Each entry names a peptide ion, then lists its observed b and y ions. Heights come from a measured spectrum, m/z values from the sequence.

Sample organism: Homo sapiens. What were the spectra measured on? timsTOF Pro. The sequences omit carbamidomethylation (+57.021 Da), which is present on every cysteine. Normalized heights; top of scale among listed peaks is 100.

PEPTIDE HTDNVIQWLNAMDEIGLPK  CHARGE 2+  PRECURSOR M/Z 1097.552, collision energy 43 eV
244.166	100	y2
354.141	60	b3
567.252	62	b5
808.395	69	b7
994.474	33	b8
1087.545	62	y10
1386.709	25	y12

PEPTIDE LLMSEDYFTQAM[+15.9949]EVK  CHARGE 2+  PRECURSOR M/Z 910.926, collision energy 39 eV
227.175	42	b2
358.216	41	b3
375.224	45	y3
445.248	46	b4
522.259	81	y4
574.291	50	b5
593.296	76	y5
689.317	100	b6
721.355	61	y6
822.403	91	y7
852.381	37	b7
969.471	77	y8
999.449	58	b8
1100.497	51	b9
1132.534	32	y9
1228.555	26	b10
1247.561	57	y10
1376.604	69	y11
1463.636	30	y12
1594.676	23	y13

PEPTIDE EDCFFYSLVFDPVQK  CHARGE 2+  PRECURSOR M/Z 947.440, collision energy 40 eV
275.171	45	y2
374.240	32	y3
405.107	41	b3
471.293	100	y4
552.176	14	b4
586.320	44	y5
699.244	39	b5
733.388	39	y6
832.456	26	y7
862.308	45	b6
945.540	36	y8
949.340	28	b7
1032.572	32	y9
1062.424	18	b8
1161.492	3	b9
1195.636	16	y10
1342.704	14	y11

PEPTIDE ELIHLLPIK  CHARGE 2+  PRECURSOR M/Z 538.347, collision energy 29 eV
243.134	32	b2
260.197	15	y2
357.250	100	y3
470.334	36	y4
493.277	35	b4
583.418	24	y5
606.361	29	b5
719.445	24	b6
720.477	35	y6
816.498	18	b7
833.561	30	y7
929.582	27	b8
946.645	15	y8

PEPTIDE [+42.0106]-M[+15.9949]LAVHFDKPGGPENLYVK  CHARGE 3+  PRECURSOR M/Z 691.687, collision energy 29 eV
303.137	100	b2
374.174	80	b3
409.245	79	y3
473.243	40	b4
537.285	49	y10++
549.276	39	b9++
601.332	50	y11++
610.302	45	b5
636.372	68	y5
658.846	43	y12++
732.380	75	y13++
757.370	28	b6
765.414	41	y6
776.367	41	b14++
800.910	100	y14++
832.909	57	b15++
850.444	41	y15++
862.467	15	y7
872.397	59	b7
885.962	81	y16++
914.440	47	b16++
919.488	37	y8
942.504	24	y17++
963.975	54	b17++
976.510	35	y9
1000.492	40	b8
1073.563	53	y10
1201.658	38	y11
1316.684	18	y12

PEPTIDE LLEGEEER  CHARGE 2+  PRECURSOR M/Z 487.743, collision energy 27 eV
227.175	1	b2
304.162	3	y2
356.218	1	b3
413.239	1	b4
433.204	8	y3
542.282	1	b5
562.247	3	y4
619.268	40	y5
748.311	100	y6
800.367	2	b7
861.395	20	y7

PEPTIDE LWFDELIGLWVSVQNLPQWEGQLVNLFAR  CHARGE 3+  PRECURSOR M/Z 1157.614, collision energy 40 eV
246.156	37	y2
393.224	39	y3
506.309	24	y4
620.352	40	y5
666.857	43	y11++
691.309	23	b5
719.420	32	y6
779.412	86	y13++
804.393	31	b6
832.504	37	y7
892.976	38	y15++
917.477	5	b7
957.005	35	y16++
960.562	100	y8
974.498	30	b8
1006.539	29	y17++
1017.584	22	y9
1050.055	47	y18++
1087.582	22	b9
1099.589	39	y19++
1146.627	18	y10
1192.629	35	y20++
1249.171	4	y21++
1273.662	18	b10
1277.682	30	y22++
1460.765	14	y12
1557.817	20	y13
1558.830	22	b13

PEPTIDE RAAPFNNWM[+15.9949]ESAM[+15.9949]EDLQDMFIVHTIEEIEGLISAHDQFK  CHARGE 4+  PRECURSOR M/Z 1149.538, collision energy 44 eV
422.240	56	y3
558.296	99	y10++
674.326	44	y5
745.363	56	y6
771.390	43	b7
832.395	52	y7
945.479	35	y8
957.469	30	b8
1115.584	35	y10
1135.469	47	b19++
1233.547	100	b10
1619.718	34	b27++

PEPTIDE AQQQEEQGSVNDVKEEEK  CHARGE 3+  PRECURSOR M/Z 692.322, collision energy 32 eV
276.155	72	y2
328.162	92	b3
405.198	89	y3
456.220	20	b4
495.741	83	y8++
534.241	55	y4
545.275	60	y9++
588.791	49	y10++
617.302	56	y11++
662.336	37	y5
681.331	72	y12++
745.852	72	y13++
761.404	49	y6
810.373	58	y14++
842.364	35	b7
874.403	83	y15++
876.431	67	y7
899.385	61	b8
938.432	100	y16++
990.474	35	y8
1089.542	40	y9
1176.574	10	y10
1233.596	30	y11
1361.654	34	y12
1490.697	24	y13

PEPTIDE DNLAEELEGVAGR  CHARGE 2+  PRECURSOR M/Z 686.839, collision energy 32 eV
230.077	42	b2
232.140	50	y2
303.178	51	y3
343.161	47	b3
402.246	51	y4
414.198	92	b4
459.267	69	y5
543.241	100	b5
588.310	67	y6
672.284	53	b6
701.394	60	y7
785.368	24	b7
830.437	42	y8
914.410	44	b8
959.479	47	y9
1030.516	47	y10
1070.500	23	b10
1143.600	38	y11

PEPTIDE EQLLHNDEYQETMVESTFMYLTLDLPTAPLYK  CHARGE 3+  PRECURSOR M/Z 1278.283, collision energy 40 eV
789.451	77	y7
902.535	72	y8
1163.504	100	b19++
1282.139	60	y22++
1631.701	85	b13